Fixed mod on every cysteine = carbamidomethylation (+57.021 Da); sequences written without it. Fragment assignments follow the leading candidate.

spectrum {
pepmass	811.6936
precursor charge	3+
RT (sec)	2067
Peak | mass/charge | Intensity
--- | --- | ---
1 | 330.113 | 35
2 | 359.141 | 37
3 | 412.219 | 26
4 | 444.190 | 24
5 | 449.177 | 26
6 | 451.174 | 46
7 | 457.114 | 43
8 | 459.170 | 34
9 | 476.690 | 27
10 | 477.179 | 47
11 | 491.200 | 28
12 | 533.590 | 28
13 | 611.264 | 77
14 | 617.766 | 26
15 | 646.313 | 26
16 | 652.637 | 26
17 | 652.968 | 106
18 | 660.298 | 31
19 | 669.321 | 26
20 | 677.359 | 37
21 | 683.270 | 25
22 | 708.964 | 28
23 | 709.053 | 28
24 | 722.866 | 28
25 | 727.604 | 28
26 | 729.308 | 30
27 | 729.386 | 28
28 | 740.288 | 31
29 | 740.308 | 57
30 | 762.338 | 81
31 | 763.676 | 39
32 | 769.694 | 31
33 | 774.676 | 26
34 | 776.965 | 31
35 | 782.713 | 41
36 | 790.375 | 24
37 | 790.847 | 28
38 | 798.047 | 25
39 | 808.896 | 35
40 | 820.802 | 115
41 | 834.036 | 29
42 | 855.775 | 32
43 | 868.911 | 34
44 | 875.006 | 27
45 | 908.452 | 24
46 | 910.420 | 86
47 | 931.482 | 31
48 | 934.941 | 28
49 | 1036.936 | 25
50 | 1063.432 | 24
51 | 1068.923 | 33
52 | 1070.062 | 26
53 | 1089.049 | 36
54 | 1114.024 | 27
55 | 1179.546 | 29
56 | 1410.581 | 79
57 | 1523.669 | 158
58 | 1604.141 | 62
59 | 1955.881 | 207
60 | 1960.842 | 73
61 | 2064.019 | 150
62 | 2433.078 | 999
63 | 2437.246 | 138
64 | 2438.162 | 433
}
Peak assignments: 2433.078 [prec], 1523.669 [b13], 910.420 [y7], 762.338 [b13²⁺], 1410.581 [b12], 611.264 [y4], 1960.842 [y16-H2O], 740.308 [y5], 763.676 [y18³⁺], 729.308 [b6], 491.200 [b8²⁺], 669.321 [y11²⁺]
Top hit: GSFYHHHDDKDALVAECFER, probability 90%
Molecular formula: C106H149N31O34S; Calculated monoisotopic mass: 2432.0604 Da; Protein: TetR-family transcriptional regulator (CCNA_03296, A0A0H3CCR9); Species: Caulobacter vibrioides; Observed mass: 2432.059 Da; Residues whose order the peaks leave open: G1-S2, F3-H6, H7-D8, K10-A12, V14-A15, C17-R20

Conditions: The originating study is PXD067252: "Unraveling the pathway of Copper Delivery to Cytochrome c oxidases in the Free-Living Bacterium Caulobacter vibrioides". The sample comes from Caulobacter vibrioides NA1000. Sample details: strain: NA1000; material: whole cells. The proteins were cleaved with trypsin. Spectrometer: timsTOF Pro.